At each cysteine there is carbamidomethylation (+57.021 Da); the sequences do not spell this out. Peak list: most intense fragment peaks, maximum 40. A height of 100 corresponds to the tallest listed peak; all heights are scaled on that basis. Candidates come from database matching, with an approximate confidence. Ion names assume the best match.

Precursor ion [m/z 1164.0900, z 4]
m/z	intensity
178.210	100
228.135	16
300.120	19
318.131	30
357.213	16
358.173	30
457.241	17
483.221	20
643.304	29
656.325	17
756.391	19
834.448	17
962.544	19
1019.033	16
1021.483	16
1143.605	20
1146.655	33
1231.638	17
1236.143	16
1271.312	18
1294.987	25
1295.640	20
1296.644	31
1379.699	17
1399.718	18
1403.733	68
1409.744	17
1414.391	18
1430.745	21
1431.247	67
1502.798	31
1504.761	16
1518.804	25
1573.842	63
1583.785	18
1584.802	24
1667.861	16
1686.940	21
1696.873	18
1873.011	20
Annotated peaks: no ion series assigned
Possible peptides: unidentified

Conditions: Sample species: Borreliella burgdorferi. Recorded for this sample: run type: fraction series; strain: B31-5A4; extract: total proteome, high pH reversed-phase fractionation; fraction: fraction 13.